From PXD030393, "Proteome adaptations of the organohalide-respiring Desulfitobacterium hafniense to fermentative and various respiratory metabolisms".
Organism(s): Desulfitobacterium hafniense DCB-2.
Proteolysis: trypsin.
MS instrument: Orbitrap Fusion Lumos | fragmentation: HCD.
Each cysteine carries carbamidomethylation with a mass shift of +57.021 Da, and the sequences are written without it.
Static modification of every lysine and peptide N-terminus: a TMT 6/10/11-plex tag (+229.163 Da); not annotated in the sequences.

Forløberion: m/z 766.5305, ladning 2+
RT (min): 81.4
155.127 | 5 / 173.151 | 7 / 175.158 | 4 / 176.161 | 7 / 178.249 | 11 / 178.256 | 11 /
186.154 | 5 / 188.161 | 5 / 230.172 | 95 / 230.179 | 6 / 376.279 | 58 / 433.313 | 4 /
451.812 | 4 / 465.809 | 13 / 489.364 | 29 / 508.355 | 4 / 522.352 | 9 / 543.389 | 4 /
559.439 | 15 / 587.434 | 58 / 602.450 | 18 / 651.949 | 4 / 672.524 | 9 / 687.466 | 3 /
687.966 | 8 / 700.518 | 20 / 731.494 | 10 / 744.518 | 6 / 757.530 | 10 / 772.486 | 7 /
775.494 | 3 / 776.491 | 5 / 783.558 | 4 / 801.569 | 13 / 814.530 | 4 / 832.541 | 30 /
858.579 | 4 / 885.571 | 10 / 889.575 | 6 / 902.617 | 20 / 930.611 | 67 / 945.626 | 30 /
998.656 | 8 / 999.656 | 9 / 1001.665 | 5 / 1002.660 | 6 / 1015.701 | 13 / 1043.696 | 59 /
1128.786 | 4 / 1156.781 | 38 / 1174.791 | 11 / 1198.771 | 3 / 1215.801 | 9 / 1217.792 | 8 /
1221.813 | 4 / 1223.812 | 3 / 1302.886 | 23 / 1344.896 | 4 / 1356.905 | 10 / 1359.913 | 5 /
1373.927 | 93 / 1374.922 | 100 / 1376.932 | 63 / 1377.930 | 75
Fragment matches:
y1 376.279
y2 489.364
y3 602.450
y4 731.494
y5 832.541
y6 945.626
b1 587.434
b2 700.518
b3 801.569
b4 930.611
b4(2+) 465.809
b5 1043.696
b5(2+) 522.352
b6 1156.781
y5-H2O 814.530
b3-H2O 783.558
a1 559.439
a2 672.524
a4 902.617
a5 1015.701
a6 1128.786
precursor-H2O(2+) 757.530
cleaved tag 230.172
Possible sequences:
1. KITEIIK, probability 98%
Elemental formula: C63[13C]12H133N12[15N]3O17
Calculated mass: 1531.0318 Da
Precursor error: +9.6 ppm
Share of listed intensity explained: 52%
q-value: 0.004
From protein: NAD-dependent epimerase/dehydratase (Dhaf_4463, B8FVR4)
Residues: 274-280
Precursor neutral mass: 1531.046 Da